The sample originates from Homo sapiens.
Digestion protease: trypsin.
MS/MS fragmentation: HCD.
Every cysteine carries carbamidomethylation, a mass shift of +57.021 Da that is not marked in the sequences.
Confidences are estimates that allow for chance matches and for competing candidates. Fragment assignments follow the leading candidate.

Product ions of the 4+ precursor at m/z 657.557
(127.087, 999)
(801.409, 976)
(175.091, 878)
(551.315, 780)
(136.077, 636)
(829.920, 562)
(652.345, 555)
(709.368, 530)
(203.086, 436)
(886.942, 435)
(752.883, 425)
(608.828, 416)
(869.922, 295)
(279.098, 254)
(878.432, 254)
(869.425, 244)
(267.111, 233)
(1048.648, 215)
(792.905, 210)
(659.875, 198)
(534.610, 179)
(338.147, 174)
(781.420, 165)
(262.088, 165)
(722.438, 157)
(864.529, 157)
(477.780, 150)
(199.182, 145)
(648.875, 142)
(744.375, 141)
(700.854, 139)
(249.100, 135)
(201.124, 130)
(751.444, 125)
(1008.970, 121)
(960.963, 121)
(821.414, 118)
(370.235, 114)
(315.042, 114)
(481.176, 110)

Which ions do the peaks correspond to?
370.235 is y6^2 | 477.780 is y8^2 | 551.315 is y9^2 | 608.828 is y10^2 | 652.345 is y11^2 | 709.368 is y12^2 | 752.883 is y13^2 | 801.409 is y14^2 | 534.610 is y14^3 | 829.920 is y15^2 | 886.942 is y16^2 | 203.086 is b2 | 481.176 is b4 | 722.438 is y6-NH3 | 700.854 is y12-NH3^2 | 744.375 is y13-NH3^2 | 821.414 is y15-NH3^2 | 878.432 is y16-NH3^2 | 1008.970 is y18-NH3^2 | 175.091 is a2 | 262.088 is NM[Oxidation] internal | 279.098 is YD internal | 136.077 is Y immonium

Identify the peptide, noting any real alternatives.
AMYDLNM[Oxidation]NGPSNSDFTNPLTRPR (99%)

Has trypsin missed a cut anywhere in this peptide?
Count: 0.

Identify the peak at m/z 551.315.
At m/z 551.315: y9^2, corresponding to the last 9 residues (FTNPLTRPR), charge 2+.

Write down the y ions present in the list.
y6, y8, y9, y10, y11, y12, y13, y14, y15 and y16.

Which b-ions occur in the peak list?
b2 and b4.